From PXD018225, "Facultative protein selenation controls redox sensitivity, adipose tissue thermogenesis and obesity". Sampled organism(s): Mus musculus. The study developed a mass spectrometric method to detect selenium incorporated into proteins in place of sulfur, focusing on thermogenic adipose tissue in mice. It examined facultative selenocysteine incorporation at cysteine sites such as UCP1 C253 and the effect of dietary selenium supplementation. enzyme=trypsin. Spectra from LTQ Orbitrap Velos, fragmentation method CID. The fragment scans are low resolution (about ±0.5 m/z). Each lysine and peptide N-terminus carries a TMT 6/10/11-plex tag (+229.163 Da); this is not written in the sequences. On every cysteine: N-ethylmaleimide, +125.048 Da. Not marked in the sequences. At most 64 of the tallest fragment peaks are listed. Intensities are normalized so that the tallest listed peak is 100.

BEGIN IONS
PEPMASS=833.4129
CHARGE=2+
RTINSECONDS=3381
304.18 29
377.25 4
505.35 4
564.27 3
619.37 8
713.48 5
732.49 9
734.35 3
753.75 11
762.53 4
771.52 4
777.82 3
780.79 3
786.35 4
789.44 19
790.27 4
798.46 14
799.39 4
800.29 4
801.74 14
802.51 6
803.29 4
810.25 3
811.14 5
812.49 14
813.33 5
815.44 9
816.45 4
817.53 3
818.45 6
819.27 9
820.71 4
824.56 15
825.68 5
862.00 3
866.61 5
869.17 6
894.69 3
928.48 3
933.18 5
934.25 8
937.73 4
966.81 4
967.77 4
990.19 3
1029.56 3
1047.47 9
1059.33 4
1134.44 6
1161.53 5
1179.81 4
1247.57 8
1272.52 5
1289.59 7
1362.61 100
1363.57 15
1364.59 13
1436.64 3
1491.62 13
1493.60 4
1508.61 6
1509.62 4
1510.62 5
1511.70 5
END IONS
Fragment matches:
| m/z | ion |
|---|---|
| 304.18 | y2 |
| 377.25 | b1 |
| 505.35 | b2 |
| 732.49 | b4 |
| 819.27 | b5 |
| 824.56 | parent-18^2 |
| 934.25 | y7 |
| 1047.47 | y8 or b6 |
| 1134.44 | b7 |
| 1161.53 | y9 |
| 1247.57 | b8 |
| 1272.52 | y10-17 |
| 1289.59 | y10 |
| 1362.61 | b9 |
| 1363.57 | b9 iso1 |
| 1491.62 | b10 |
Candidate sequences: {"FQNLSCSLDER": 0.99}
Modified residues: only the fixed ones; Chemical formula: C68[13C]4H113N18[15N]O24S; Mass error: +4.9 ppm; Explained intensity: 48%; Bonds covered: 8 of 10; From protein: Microtubule-actin cross-linking factor 1, isoforms 1/2/3/4 (Macf1, Q9QXZ0); Location: 4055-4065; Organism: Mus musculus; Observed mass: 1664.811 Da; Order not fixed by the main ion series: N3-L4, C6-S7